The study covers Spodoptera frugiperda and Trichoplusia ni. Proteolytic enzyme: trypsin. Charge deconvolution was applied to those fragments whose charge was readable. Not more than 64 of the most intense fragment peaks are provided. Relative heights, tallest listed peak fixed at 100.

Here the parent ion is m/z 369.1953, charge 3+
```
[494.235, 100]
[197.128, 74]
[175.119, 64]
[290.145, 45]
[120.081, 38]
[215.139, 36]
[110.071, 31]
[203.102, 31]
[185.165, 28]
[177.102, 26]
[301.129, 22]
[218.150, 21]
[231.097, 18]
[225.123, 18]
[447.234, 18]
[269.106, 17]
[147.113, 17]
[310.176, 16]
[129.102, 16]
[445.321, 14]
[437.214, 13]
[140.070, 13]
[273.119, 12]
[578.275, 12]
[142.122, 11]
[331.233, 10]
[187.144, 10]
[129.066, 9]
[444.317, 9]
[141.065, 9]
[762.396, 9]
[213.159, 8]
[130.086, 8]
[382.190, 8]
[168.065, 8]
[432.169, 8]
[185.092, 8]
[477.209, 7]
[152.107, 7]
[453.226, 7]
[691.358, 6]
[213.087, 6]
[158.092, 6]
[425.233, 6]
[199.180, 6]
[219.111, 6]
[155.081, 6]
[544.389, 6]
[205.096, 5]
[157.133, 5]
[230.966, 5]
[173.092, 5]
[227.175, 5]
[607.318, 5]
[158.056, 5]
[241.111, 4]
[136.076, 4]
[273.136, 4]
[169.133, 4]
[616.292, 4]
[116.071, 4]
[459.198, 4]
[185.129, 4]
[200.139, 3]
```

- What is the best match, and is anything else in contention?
  LTEALMHYK
Probability correct: 99%
Alternatives: none

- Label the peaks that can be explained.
  197.128 -> b2-H2O+ | 215.139 -> b2+ | 110.071 -> immonium H | 447.234 -> y3+ | 147.113 -> y1+ | 310.176 -> y2+ | 129.102 -> y1-H2O+ | 437.214 -> y7-H2O++ | 578.275 -> y4+ | 187.144 -> a2+ | 762.396 -> y6+ | 130.086 -> y1-NH3+ | 382.190 -> internal-LMH | 432.169 -> internal-MHY | 453.226 -> internal-ALMH | 691.358 -> y5+ | 136.076 -> immonium Y

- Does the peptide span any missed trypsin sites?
  None.

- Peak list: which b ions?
  b2.